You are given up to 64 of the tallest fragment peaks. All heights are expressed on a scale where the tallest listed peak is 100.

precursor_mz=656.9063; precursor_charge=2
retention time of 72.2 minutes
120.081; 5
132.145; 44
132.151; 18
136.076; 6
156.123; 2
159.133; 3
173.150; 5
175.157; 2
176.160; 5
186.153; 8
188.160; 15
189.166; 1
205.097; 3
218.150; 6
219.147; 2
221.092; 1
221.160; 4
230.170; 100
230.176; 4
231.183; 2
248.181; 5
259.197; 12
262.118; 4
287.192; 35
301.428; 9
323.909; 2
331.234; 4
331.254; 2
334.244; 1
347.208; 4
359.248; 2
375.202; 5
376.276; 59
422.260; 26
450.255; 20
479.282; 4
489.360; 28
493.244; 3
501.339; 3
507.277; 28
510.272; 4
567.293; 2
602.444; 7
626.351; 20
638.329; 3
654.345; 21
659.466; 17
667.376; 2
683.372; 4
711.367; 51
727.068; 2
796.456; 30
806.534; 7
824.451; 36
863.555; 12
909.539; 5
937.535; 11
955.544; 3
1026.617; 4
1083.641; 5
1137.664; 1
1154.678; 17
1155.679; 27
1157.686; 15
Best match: [TMT6plex]-GYGFGLIK[TMT6plex]
Assignment confidence: near certain, 99%
Modifications: a TMT 6/10/11-plex tag on the N-terminus and a TMT 6/10/11-plex tag on K8
Molecular formula: C58[13C]8H103N11[15N]2O14
Error: +1.8 ppm
Matched intensity: 70%
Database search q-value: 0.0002
Source protein: Non-selective voltage-gated ion channel VDAC1 (Vdac1, Q60932)
Position in protein: 34-41
Observed mass: 1311.798 Da
Order taken from the database: none
Peak annotations:
376.276 y1
489.360 y2
602.444 y3
659.466 y4
806.534 y5
863.555 y6
1026.617 y7
287.192 b1
450.255 b2
507.277 b3
654.345 b4
711.367 b5
824.451 b6
937.535 b7
359.248 y1-NH3
259.197 a1
422.260 a2
479.282 a3
626.351 a4
683.372 a5
796.456 a6
909.539 a7
205.097 int(GF)
221.092 int(YG)
262.118 int(GFG)
375.202 int(GFGL)
120.081 imm F
136.076 imm Y
230.170 whole tag

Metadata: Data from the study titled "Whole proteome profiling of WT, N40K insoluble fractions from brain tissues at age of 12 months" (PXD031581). Derived from Mus musculus. Sample conditions: run type: fraction series; material: hippocampus; time: 12 months of age; extract: RIPA-insoluble fraction (8 M urea, 2% SDS); tmt mix: wild type and N40K transgenic; fraction: 35. The protein sample was treated with trypsin for digestion. Recorded with HCD fragmentation (instrument: Q Exactive HF).